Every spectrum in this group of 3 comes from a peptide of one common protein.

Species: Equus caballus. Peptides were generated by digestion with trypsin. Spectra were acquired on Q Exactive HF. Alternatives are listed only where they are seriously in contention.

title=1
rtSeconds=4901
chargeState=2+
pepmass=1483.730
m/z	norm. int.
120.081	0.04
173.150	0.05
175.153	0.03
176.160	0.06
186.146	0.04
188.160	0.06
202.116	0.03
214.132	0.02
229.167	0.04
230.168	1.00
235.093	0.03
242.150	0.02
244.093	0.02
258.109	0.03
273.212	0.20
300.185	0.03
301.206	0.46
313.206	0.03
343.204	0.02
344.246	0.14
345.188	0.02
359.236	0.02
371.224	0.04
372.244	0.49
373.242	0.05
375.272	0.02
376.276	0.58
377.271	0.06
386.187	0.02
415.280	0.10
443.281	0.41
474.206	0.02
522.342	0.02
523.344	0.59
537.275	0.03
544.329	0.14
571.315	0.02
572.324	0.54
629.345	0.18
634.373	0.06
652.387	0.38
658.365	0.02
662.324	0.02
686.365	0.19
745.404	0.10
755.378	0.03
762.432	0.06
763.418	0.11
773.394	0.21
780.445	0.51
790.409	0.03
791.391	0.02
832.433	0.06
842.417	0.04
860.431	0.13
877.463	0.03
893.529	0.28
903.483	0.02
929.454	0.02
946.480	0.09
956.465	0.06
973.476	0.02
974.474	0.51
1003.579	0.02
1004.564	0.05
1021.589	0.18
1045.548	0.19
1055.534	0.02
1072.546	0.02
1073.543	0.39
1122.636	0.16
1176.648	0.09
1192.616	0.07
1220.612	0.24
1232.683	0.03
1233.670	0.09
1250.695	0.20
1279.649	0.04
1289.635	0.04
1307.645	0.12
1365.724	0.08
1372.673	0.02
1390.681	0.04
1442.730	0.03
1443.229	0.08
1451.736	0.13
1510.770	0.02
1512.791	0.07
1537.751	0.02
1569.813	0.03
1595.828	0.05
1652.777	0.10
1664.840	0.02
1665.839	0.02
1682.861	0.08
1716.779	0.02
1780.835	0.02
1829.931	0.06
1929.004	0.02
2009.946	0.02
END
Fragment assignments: 120.081 -> immonium F | 230.168 -> intact tag | 242.150 -> internal-QI | 244.093 -> internal-DQ | 258.109 -> internal-QE | 273.212 -> a1 | 301.206 -> b1 | 344.246 -> a2 | 372.244 -> b2 | 376.276 -> y1 | 443.281 -> b3 | 523.344 -> y2 | 544.329 -> a4 | 572.324 -> b4 | 629.345 -> b5 | 634.373 -> y3-H2O | 652.387 -> y3 | 686.365 -> b6 | 745.404 -> a7 | 762.432 -> y4-H2O | 763.418 -> y4-NH3 | 773.394 -> b7 | 780.445 -> y4 | 832.433 -> a8 | 842.417 -> b8-H2O | 860.431 -> b8 | 893.529 -> y5 | 946.480 -> a9 | 956.465 -> b9-H2O | 974.474 -> b9 | 1003.579 -> y6-H2O | 1004.564 -> y6-NH3 | 1021.589 -> y6 | 1045.548 -> a10 | 1055.534 -> b10-H2O | 1073.543 -> b10 | 1122.636 -> y7 | 1192.616 -> a11 | 1220.612 -> b11 | 1232.683 -> y8-H2O | 1233.670 -> y8-NH3 | 1250.695 -> y8 | 1279.649 -> a12 | 1289.635 -> b12-H2O | 1307.645 -> b12 | 1365.724 -> y9 | 1390.681 -> b13-CH4SO | 1451.736 -> parent-CH4SO²⁺ | 1512.791 -> y10 | 1537.751 -> b14-CH4SO | 1595.828 -> y11-CH4SO | 1652.777 -> b15-CH4SO | 1682.861 -> y12-CH4SO | 1716.779 -> b15 | 1780.835 -> b16-CH4SO | 1829.931 -> y13-CH4SO | 1929.004 -> y14-CH4SO | 2009.946 -> b18-CH4SO
Best hit: [TMT6plex]-AAAEGGSSNVFSM[Oxidation]FDQTQIQEFK[TMT6plex] [confident]

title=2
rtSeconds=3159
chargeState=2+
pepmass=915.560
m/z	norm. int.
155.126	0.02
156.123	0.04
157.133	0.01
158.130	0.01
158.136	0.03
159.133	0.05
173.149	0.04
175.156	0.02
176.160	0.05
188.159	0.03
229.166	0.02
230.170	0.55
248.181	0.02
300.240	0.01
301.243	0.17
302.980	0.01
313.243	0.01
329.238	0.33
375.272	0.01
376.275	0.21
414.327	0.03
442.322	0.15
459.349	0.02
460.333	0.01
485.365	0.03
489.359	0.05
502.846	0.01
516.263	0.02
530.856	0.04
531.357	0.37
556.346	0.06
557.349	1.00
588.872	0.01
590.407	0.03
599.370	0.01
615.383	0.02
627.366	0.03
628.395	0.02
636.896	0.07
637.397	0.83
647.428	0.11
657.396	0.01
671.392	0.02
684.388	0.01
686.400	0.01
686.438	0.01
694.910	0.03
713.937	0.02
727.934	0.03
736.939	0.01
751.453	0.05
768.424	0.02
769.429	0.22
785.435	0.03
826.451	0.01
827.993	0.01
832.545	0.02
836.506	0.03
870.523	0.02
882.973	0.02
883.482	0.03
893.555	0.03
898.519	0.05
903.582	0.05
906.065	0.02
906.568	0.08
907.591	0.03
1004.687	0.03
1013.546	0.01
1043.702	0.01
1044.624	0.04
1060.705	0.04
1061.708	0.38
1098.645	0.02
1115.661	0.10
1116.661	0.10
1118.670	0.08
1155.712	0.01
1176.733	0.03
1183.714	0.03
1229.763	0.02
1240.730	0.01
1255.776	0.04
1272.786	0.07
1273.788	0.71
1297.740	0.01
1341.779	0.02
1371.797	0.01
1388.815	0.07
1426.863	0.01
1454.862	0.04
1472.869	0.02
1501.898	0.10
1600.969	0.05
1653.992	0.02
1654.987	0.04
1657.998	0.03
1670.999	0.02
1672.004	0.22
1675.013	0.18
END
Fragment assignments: 230.170 -> intact tag | 301.243 -> a1 | 329.238 -> b1 | 376.275 -> y1 | 414.327 -> a2 | 442.322 -> b2 | 489.359 -> y2 | 502.846 -> y5²⁺ | 531.357 -> y6²⁺ | 557.349 -> b3 | 588.872 -> y7²⁺ | 590.407 -> y3 | 627.366 -> internal-PDGK[TMT6plex] | 628.395 -> y8-H2O²⁺ | 637.397 -> y8²⁺ | 647.428 -> y4 | 671.392 -> b9²⁺ | 684.388 -> internal-PDGK[TMT6plex]G | 686.400 -> y9-NH3²⁺ | 694.910 -> y9²⁺ | 727.934 -> b10²⁺ | 751.453 -> y10²⁺ | 769.429 -> b5 | 785.435 -> internal-PDGK[TMT6plex]GT | 826.451 -> b6 | 906.568 -> parent-H2O²⁺ | 1004.687 -> y5 | 1043.702 -> y6-H2O | 1061.708 -> y6 | 1155.712 -> a7 | 1176.733 -> y7 | 1183.714 -> b7 | 1240.730 -> b8 | 1255.776 -> y8-H2O | 1273.788 -> y8 | 1341.779 -> b9 | 1371.797 -> y9-NH3 | 1388.815 -> y9 | 1426.863 -> a10 | 1454.862 -> b10 | 1501.898 -> y10
Best hit: [TMT6plex]-VLDPDGK[TMT6plex]GTIK[TMT6plex] [confident]

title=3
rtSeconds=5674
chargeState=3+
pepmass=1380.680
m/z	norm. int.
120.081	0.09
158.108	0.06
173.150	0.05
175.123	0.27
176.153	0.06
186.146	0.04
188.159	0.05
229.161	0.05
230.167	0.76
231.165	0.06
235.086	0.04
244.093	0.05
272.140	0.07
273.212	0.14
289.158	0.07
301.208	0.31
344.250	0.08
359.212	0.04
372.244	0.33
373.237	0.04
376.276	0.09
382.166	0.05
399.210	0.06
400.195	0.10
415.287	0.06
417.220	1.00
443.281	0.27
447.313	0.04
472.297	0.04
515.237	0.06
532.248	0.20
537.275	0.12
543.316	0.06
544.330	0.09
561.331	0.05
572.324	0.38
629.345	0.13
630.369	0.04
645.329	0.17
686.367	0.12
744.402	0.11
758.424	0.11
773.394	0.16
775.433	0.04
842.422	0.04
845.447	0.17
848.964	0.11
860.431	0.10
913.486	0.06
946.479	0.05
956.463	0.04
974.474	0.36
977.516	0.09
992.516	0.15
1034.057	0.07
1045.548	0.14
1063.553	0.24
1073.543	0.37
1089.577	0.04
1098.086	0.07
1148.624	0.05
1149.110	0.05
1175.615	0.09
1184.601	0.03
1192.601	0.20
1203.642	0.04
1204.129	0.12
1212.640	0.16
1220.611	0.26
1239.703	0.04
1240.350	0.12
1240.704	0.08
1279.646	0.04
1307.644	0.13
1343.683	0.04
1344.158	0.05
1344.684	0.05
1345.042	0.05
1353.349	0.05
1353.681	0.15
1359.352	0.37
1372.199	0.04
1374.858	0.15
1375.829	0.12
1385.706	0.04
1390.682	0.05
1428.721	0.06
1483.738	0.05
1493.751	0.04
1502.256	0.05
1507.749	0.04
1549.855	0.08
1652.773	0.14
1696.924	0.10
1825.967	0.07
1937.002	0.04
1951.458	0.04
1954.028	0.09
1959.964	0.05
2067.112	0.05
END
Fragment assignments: 120.081 -> immonium F | 244.093 -> internal-DQ | 273.212 -> a1 | 301.208 -> b1 | 344.250 -> a2 | 372.244 -> b2 | 399.210 -> y3-H2O | 400.195 -> y3-NH3 | 415.287 -> a3 | 417.220 -> y3 | 443.281 -> b3 | 532.248 -> y4 | 544.330 -> a4 | 572.324 -> b4 | 629.345 -> b5 | 645.329 -> y5 | 686.367 -> b6 | 744.402 -> y6 | 773.394 -> b7 | 775.433 -> y11²⁺ | 842.422 -> b8-H2O | 845.447 -> y7 | 848.964 -> y12²⁺ | 860.431 -> b8 | 913.486 -> y13²⁺ | 946.479 -> a9 | 956.463 -> b9-H2O | 974.474 -> b9 | 977.516 -> y14²⁺ | 992.516 -> y8 | 1034.057 -> y15²⁺ | 1045.548 -> y9-H2O | 1063.553 -> y9 | 1073.543 -> b10 | 1089.577 -> y16-NH3²⁺ | 1098.086 -> y16²⁺ | 1192.601 -> y10 | 1203.642 -> y18-H2O²⁺ | 1204.129 -> y18-NH3²⁺ | 1212.640 -> y18²⁺ | 1220.611 -> b11 | 1279.646 -> a12 | 1307.644 -> b12 | 1343.683 -> y20²⁺ | 1359.352 -> parent-CH4SO³⁺ | 1390.682 -> b13-CH4SO | 1549.855 -> y11 | 1652.773 -> b15-CH4SO | 1696.924 -> y12 | 1825.967 -> y13 | 1937.002 -> y14-NH3 | 1954.028 -> y14 | 2067.112 -> y15
Best hit: [TMT6plex]-AAAEGGSSNVFSM[Oxidation]FDQTQIQEFK[TMT6plex]EAFTVIDQNR [confident]

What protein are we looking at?
Myosin light chain 11 (MYL11, A0A9L0RRT1).

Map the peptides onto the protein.
AAAEGGSSNVFSMFDQTQIQEFK (39-61), AAAEGGSSNVFSMFDQTQIQEFKEAFTVIDQNR (39-71), VLDPDGKGTIK (136-146).

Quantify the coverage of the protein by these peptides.
22% of the sequence (44 out of 199 residues).